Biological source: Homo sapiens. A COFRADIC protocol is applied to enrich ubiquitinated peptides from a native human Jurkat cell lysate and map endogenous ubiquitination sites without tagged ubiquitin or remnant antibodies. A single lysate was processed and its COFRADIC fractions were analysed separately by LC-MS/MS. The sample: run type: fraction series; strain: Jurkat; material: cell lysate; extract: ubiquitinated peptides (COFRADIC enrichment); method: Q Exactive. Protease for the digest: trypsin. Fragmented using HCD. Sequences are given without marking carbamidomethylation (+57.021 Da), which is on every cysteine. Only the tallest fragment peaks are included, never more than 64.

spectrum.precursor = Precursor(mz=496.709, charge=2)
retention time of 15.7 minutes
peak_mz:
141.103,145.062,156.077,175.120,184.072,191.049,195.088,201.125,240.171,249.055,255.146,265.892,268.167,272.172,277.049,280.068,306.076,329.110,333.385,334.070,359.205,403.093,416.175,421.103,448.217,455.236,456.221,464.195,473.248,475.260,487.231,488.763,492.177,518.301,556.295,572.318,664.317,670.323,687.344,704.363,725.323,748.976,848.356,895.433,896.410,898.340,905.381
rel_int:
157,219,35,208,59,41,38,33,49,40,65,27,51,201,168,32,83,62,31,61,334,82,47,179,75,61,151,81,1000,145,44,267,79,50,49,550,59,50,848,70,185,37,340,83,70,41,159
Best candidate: SGCDVNSPR isolated at M+1
Est. probability: 85%
Also possible: other (prob. 15%)
Modified residues: only the fixed ones
Molecular formula: C37H62N14O16S
Theoretical neutral mass: 990.4189 Da
Explained intensity: 54%
Bonds covered: 7 of 8
Protein match: Rabankyrin-5 (ANKFY1, Q9P2R3)
Residues: 747-755
Protein's organism: Homo sapiens
Order not shown by the fragments: S1-G2
Peak identities:
y4+: 473.248
y6+: 687.344
y5+: 572.318
y3+: 359.205
b2+: 145.062
y1+: 175.120
y2+: 272.172
y4-NH3+: 456.221
y2-NH3+: 255.146
y4-H2O+: 455.236
y6-NH3+: 670.323